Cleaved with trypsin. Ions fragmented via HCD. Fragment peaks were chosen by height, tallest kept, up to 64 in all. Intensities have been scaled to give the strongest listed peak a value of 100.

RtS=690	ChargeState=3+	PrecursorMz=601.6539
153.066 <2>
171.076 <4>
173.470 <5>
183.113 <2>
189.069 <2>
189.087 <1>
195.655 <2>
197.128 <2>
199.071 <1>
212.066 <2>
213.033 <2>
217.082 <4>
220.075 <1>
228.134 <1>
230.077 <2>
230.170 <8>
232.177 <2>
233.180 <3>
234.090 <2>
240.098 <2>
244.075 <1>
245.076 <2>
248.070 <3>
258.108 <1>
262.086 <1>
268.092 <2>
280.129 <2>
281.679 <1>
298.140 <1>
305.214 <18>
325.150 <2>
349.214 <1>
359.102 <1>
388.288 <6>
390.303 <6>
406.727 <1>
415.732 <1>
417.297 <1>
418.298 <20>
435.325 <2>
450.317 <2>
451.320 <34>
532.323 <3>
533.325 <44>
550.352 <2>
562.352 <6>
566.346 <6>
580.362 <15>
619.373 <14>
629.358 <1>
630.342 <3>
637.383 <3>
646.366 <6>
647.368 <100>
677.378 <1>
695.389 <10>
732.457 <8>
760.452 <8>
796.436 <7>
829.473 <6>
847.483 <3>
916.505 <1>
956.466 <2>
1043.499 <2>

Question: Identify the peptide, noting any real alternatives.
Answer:
- [+304.2054]-LDNISC[+57.0215]TDEK[+304.2054]: firm

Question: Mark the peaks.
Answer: y1 (451.320), y2 (580.362), y3 (695.389), y4 (796.436), y5 (956.466), y6 (1043.499), b1 (418.298), b2 (533.325), b3 (647.368), b4 (760.452), b5 (847.483), y2-H2O (562.352), y2-H2O^2 (281.679), y3-H2O (677.378), b3-H2O (629.358), b3-NH3 (630.342), b5-H2O (829.473), a1 (390.303), a3 (619.373), a4 (732.457), internal-TD-CO (189.087), internal-TD-H2O (199.071), internal-TD (217.082), internal-SC[+57.0215]-CO (220.075), internal-NI (228.134), internal-DN (230.077), internal-C[+57.0215]T-CO (234.090), internal-C[+57.0215]T-H2O (244.075), internal-DE (245.076), internal-SC[+57.0215] (248.070), internal-C[+57.0215]T (262.086), cleaved tag (305.214)

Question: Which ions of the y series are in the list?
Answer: y1, y2, y3, y4, y5 and y6.

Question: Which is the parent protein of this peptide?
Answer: LSM complex subunit LSM2 (LSM2, P38203), residues 40 to 49.

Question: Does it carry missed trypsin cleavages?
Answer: Missed cleavages: none.

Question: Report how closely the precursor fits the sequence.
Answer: Against the calculated m/z of 601.6520, the error is +3.2 ppm.